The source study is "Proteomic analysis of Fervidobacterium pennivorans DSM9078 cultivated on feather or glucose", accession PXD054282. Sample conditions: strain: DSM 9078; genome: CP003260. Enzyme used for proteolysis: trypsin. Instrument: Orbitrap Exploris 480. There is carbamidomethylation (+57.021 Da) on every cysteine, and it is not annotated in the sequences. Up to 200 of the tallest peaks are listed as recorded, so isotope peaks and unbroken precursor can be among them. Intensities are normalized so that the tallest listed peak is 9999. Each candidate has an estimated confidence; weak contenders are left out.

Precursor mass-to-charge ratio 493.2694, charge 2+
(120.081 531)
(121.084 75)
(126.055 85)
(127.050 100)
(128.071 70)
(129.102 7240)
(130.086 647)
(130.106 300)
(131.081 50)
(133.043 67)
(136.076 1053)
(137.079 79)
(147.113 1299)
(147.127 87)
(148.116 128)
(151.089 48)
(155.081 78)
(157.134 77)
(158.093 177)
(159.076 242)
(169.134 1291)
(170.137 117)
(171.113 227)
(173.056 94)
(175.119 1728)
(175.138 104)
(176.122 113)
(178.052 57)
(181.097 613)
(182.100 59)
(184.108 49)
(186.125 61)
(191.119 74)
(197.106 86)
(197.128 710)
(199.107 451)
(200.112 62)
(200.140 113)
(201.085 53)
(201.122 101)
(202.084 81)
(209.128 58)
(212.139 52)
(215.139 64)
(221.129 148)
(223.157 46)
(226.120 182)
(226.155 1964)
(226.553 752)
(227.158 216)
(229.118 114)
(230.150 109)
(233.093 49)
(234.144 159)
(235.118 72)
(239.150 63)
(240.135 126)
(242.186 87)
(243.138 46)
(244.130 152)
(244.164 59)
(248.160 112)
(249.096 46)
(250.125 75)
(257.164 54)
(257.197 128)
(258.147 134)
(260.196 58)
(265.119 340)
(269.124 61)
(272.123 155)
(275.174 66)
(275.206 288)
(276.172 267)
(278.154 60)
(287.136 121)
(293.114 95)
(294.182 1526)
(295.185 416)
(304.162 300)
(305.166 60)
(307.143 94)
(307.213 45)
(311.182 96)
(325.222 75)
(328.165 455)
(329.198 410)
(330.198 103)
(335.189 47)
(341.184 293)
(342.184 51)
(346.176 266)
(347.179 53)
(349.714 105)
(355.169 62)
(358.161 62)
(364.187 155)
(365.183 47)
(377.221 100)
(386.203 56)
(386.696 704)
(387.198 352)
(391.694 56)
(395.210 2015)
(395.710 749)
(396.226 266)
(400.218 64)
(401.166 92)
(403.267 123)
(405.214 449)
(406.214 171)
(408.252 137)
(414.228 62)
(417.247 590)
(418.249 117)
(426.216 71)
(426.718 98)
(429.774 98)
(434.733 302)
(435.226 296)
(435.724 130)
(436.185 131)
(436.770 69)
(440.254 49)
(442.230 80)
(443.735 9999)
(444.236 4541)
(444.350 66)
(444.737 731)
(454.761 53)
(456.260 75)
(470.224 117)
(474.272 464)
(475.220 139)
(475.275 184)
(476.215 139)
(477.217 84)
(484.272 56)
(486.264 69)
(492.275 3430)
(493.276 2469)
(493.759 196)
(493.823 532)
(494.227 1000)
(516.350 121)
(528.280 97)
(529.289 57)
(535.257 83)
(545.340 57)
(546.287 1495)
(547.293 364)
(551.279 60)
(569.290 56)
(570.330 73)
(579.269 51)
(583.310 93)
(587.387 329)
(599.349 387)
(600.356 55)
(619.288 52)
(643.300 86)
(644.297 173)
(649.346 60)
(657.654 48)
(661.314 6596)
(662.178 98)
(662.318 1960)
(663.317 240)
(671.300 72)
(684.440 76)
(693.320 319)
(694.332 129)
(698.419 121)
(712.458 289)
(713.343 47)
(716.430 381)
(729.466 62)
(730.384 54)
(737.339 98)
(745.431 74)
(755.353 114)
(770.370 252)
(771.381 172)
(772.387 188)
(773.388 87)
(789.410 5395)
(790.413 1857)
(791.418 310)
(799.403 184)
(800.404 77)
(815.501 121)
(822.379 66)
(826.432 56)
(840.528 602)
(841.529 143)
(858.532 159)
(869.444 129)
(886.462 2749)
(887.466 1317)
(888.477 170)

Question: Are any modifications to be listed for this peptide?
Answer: Nope.

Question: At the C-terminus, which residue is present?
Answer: R, that is, arginine.

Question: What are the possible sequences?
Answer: VPKDEIER, probability 0.99

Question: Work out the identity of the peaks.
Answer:
  175.12 y1
  304.16 y2
  417.25 y3
  546.29 y4
  661.31 y5
  789.41 y6
  395.21 y6++
  886.46 y7
  443.74 y7++
  197.13 b2
  325.22 b3
  440.25 b4
  569.29 b5
  158.09 y1-NH3
  287.14 y2-NH3
  400.22 y3-NH3
  528.28 y4-H2O
  643.30 y5-H2O
  772.39 y6-NH3
  386.20 y6-H2O++
  386.70 y6-NH3++
  869.44 y7-NH3
  434.73 y7-H2O++
  435.23 y7-NH3++
  307.21 b3-H2O
  551.28 b5-H2O
  169.13 a2
  226.16 PK internal
  244.13 KD internal
  341.18 PKD internal
  358.16 DEI internal
  470.22 PKDE internal
  583.31 PKDEI internal
  170.14 a2 isotope
  176.12 y1 isotope
  227.16 PK internal isotope
  305.17 y2 isotope
  342.18 PKD internal isotope
  387.20 y6-NH3++ isotope
  395.71 y6++ isotope
  418.25 y3 isotope
  435.72 y7-NH3++ isotope
  444.24 y7++ isotope
  444.74 y7++ 2nd isotope
  547.29 y4 isotope
  662.32 y5 isotope
  663.32 y5 2nd isotope
  773.39 y6-NH3 isotope
  790.41 y6 isotope
  791.42 y6 2nd isotope
  887.47 y7 isotope
  888.48 y7 2nd isotope

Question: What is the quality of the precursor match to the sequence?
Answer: The calculated value is m/z 493.2693, and the resulting error is +0.2 ppm.

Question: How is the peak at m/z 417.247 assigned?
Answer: m/z 417.247, ion y3, the last 3 residues (IER), charge 1+.

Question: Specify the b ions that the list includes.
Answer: b2, b3, b4 and b5.